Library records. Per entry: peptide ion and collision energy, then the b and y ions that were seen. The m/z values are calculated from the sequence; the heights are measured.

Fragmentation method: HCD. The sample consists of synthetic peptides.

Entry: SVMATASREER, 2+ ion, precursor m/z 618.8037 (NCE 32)
(175.1190; 6201) = y(1)
(187.1077; 4099) = b(2)
(304.1616; 10000) = y(2)
(318.1482; 2300) = b(3)
(389.1853; 1300) = b(4)
(424.7147; 500) = y(7)(2+)
(433.2041; 400) = y(3)
(460.2332; 700) = y(8)(2+)
(525.7535; 3401) = y(9)(2+)
(575.2877; 500) = y(10)(2+)
(747.3744; 500) = y(6)
(804.4033; 600) = b(8)
(848.4221; 700) = y(7)
(919.4592; 1300) = y(8)
(933.4459; 7100) = b(9)
(1050.4996; 1300) = y(9)
(1062.4884; 3999) = b(10)

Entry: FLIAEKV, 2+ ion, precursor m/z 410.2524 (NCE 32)
(118.0863; 500) = y(1)
(246.1812; 10000) = y(2)
(261.1598; 5898) = b(2)
(280.1761; 200) = y(5)(2+)
(374.2438; 300) = b(3)
(375.2238; 3101) = y(3)
(446.2609; 7402) = y(4)
(559.3450; 8799) = y(5)
(672.4291; 1700) = y(6)

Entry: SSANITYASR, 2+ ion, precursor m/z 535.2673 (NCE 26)
(175.0713; 1200) = b(2)
(175.1190; 200) = y(1)
(246.1084; 300) = b(3)
(262.1510; 400) = y(2)
(333.1881; 1000) = y(3)
(360.1514; 1801) = b(4)
(412.7167; 200) = y(7)(2+)
(448.2352; 300) = y(8)(2+)
(473.2354; 1400) = b(5)
(491.7513; 100) = y(9)(2+)
(496.2514; 2700) = y(4)
(574.2831; 300) = b(6)
(597.2991; 10000) = y(5)
(710.3832; 2900) = y(6)
(808.3835; 200) = b(8)
(824.4261; 2900) = y(7)
(895.4632; 2000) = y(8)

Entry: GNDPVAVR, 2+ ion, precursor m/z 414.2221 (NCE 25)
(172.0717; 2500) = b(2)
(175.1190; 700) = y(1)
(271.1765; 4299) = y(5)(2+)
(274.1874; 600) = y(2)
(287.0986; 2000) = b(3)
(328.6899; 1000) = y(6)(2+)
(345.2245; 2500) = y(3)
(384.1514; 100) = b(4)
(444.2929; 2600) = y(4)
(541.3456; 10000) = y(5)
(656.3726; 3101) = y(6)

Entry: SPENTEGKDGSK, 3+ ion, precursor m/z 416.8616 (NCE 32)
(147.1128; 5193) = y(1)
(185.0921; 4157) = b(2)
(234.1448; 2857) = y(2)
(291.1663; 6753) = y(3)
(296.1585; 4157) = y(6)(2+)
(314.1347; 1039) = b(3)
(360.6798; 520) = y(7)(2+)
(406.1932; 5973) = y(4)
(411.2036; 1558) = y(8)(2+)
(428.1776; 649) = b(4)
(468.2251; 2727) = y(9)(2+)
(532.7463; 3247) = y(10)(2+)
(534.2882; 909) = y(5)
(581.2728; 2208) = y(11)(2+)
(591.3097; 10000) = y(6)
(720.3522; 3767) = y(7)
(821.4000; 3247) = y(8)
(935.4429; 1428) = y(9)
(1064.4855; 1169) = y(10)

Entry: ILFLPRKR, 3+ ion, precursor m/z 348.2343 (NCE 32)
(175.1190; 5298) = y(1)
(227.1754; 700) = b(2)
(278.6875; 3301) = y(4)(2+)
(335.2296; 2200) = y(5)(2+)
(408.7638; 10000) = y(6)(2+)
(465.3058; 9399) = y(7)(2+)
(556.3678; 3999) = y(4)

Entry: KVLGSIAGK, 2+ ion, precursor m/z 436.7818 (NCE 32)
(147.1128; 1470) = y(1)
(204.1343; 3087) = y(2)
(228.1707; 882) = b(2)
(275.1714; 4706) = y(3)
(341.2547; 441) = b(3)
(388.2554; 1029) = y(4)
(475.2875; 882) = y(5)
(485.3082; 294) = b(5)
(532.3090; 3970) = y(6)
(598.3923; 441) = b(6)
(645.3930; 10000) = y(7)
(669.4294; 294) = b(7)
(726.4509; 294) = b(8)
(744.4614; 3970) = y(8)

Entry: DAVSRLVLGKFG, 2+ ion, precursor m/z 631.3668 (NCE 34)
(187.0713; 3601) = b(2)
(223.1077; 7998) = y(2)
(286.1397; 1200) = b(3)
(321.6821; 300) = b(6)(2+)
(351.2027; 2200) = y(3)
(371.2163; 300) = b(7)(2+)
(408.2242; 3000) = y(4)
(488.8005; 300) = y(9)(2+)
(520.3166; 400) = b(10)(2+)
(521.3082; 1500) = y(5)
(529.2729; 1700) = b(5)
(538.3348; 800) = y(10)(2+)
(573.8533; 1300) = y(11)(2+)
(593.8508; 10000) = b(11)(2+)
(620.3766; 200) = y(6)
(642.3569; 2100) = b(6)
(741.4254; 6499) = b(7)
(854.5094; 8599) = b(8)
(889.5618; 100) = y(8)
(911.5309; 7100) = b(9)
(976.5938; 1100) = y(9)
(1039.6259; 5098) = b(10)
(1075.6622; 400) = y(10)

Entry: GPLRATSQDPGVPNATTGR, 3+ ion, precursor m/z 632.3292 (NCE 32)
(155.0815; 900) = b(2)
(175.1190; 100) = y(1)
(232.1404; 100) = y(2)
(333.1881; 300) = y(3)
(358.6879; 2700) = y(7)(2+)
(424.2667; 200) = b(4)
(434.2358; 400) = y(4)
(463.7382; 400) = b(9)(2+)
(485.2592; 400) = y(10)(2+)
(505.2729; 1000) = y(5)
(540.7753; 900) = b(11)(2+)
(590.3094; 500) = b(12)(2+)
(596.3515; 300) = b(6)
(619.3158; 1300) = y(6)
(683.3835; 200) = b(7)
(716.3686; 10000) = y(7)
(811.4421; 500) = b(8)
(815.4370; 200) = y(8)
(872.4584; 400) = y(9)
(926.4690; 3501) = b(9)
(969.5112; 800) = y(10)
(1080.5432; 1801) = b(11)
(1179.6117; 1200) = b(12)